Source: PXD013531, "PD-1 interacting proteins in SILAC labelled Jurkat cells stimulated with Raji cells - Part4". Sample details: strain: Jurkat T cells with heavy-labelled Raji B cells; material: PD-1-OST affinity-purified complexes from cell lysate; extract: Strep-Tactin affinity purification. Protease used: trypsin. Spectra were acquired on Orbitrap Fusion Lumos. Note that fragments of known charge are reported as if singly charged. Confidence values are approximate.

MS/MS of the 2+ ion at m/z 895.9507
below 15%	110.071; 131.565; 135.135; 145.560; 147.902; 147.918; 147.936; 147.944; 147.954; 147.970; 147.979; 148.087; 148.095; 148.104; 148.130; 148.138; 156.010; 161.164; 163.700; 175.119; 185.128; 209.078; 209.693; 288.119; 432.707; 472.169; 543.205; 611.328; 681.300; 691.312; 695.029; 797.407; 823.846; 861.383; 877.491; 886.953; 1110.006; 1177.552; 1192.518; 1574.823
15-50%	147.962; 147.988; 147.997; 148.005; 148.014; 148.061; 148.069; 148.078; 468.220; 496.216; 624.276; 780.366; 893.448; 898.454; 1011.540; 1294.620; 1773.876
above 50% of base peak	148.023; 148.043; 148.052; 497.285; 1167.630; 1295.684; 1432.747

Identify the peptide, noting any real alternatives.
{"SEAAHQGVITWNPPQR": "near certain, 99%"}

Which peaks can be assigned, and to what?
110.071 Imm-H, 175.119 y1, 288.119 b3, 468.220 a5, 496.216 b5, 497.285 y4, 611.328 y5, 624.276 b6, 681.300 b7, 780.366 b8, 797.407 y6, 886.953 precursor-H2O(2+), 893.448 b9, 898.454 y7, 1011.540 y8, 1167.630 y10, 1294.620 b12, 1295.684 y11, 1432.747 y12, 1574.823 y14

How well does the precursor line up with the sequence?
The expected m/z is 895.9503, making the error +0.5 ppm.

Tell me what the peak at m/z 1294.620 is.
That's b12 at m/z 1294.620, in other words the first 12 residues (SEAAHQGVITWN), charge 1+.

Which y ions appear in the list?
y1, y4, y5, y6, y7, y8, y10, y11, y12 and y14.

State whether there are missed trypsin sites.
No, none.